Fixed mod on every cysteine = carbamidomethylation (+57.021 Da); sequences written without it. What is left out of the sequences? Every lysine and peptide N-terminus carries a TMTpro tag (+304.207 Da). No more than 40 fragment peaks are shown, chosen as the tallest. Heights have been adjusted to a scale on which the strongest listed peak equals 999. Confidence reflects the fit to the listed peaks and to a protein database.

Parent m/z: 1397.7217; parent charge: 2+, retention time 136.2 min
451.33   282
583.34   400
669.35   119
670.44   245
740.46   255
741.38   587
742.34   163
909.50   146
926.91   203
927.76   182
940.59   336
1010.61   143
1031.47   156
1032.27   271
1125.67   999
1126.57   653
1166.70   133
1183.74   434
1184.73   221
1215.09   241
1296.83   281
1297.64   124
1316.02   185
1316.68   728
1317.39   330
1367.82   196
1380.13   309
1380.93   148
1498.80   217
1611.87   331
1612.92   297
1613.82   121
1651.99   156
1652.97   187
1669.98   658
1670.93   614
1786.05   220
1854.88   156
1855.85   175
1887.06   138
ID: YDSAPATDGSGTALGWTVAW[Dioxidation]K, probability 0.90
Modified residues: dioxidation on W20
Elemental formula: C113[13C]14H190N26[15N]4O40
Error: +6.5 ppm
Bond coverage: 14 of 20
Protein match: Streptavidin (P22629)
Protein's organism: Streptomyces avidinii
Neutral mass: 2793.429 Da
Residues whose order the peaks leave open: Y1-D2, P5-A6, S10-T12, G15-W16, T17-V18
Peaks accounted for: y1 (451.33); y2 (669.35); y3 (740.46); y5 (940.59); y7 (1183.74); y8 (1296.83); y9 (1367.82); y12 (1612.92); y13 (1669.98); b2 (583.34); b3 (670.44); b4 (741.38); b6 (909.50); b7 (1010.61); b8 (1125.67); b13 (1498.80); b14 (1611.87); b16 (1854.88); y7-NH3 (1166.70); y13-H2O (1651.99); y13-NH3 (1652.97); b4 isotope (742.34); b8 isotope (1126.57); y7 isotope (1184.73); y8 isotope (1297.64); y12 isotope (1613.82); y13 isotope (1670.93); b16 isotope (1855.85)

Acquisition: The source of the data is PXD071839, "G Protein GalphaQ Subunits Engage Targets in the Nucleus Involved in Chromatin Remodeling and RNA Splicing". Taxonomy: Homo sapiens. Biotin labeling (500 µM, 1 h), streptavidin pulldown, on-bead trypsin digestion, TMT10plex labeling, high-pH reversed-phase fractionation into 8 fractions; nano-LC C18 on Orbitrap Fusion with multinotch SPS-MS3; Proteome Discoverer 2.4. Sample details: strain: HEK293A; material: cells; extract: streptavidin pulldown of biotinylated proteins; multiplexed conditions: Galphaq(Q209L)-TurboID, Galphaq(wild type)-TurboID, TurboID-CaaX control. The enzyme used for digestion was trypsin. Setup: Orbitrap Fusion, CID. Fragment m/z values are accurate only to about 0.5.